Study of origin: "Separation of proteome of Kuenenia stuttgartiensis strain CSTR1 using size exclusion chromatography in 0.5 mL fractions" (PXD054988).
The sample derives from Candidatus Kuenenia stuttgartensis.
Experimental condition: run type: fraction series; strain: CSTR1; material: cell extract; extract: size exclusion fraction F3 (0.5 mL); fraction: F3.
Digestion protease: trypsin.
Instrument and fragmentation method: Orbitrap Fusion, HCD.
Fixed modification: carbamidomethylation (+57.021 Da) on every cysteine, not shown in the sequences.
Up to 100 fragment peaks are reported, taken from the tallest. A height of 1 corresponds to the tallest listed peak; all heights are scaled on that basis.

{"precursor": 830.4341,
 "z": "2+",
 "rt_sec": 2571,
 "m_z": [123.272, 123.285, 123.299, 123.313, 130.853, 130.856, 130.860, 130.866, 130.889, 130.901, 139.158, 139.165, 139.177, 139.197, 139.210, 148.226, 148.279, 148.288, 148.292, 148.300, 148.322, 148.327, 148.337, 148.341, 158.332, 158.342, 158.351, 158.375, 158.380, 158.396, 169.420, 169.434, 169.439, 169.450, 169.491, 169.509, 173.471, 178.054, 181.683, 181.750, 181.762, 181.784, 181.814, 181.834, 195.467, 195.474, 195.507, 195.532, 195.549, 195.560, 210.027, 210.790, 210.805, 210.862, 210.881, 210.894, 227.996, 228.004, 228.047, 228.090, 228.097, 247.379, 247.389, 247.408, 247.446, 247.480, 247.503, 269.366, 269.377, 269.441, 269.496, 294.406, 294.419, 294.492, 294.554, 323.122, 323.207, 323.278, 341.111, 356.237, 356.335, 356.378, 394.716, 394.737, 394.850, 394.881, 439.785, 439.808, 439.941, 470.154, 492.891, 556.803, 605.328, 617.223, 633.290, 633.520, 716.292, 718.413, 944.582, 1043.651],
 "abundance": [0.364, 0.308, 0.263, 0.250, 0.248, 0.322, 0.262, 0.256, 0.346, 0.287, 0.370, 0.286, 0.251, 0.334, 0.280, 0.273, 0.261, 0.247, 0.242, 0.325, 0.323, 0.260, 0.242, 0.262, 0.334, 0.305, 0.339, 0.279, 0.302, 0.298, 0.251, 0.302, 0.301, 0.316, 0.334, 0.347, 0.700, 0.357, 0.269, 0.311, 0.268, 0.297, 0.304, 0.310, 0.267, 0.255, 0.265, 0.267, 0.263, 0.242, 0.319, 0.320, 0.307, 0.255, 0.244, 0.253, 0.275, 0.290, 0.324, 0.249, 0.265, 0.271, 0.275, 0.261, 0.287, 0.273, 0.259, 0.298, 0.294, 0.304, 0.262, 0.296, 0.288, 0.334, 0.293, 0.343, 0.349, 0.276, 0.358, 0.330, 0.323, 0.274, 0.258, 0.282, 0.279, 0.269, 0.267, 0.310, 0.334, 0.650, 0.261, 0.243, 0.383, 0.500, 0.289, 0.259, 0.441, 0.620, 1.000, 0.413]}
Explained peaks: y5 605.328, y6 718.413, y8 944.582, y9 1043.651, b4 341.111, b5 470.154, b6 617.223, b7 716.292
Best hit: [Gln->pyro-Glu]-QGGDEFVLLLTEISR
Reliability: high
Modifications: cyclisation to pyroglutamate on the N-terminus
Chemical formula: C74H118N18O25
Monoisotopic mass: 1658.8516 Da
Precursor mass error: +1.3 ppm
Backbone bonds with an ion: 6 of 14
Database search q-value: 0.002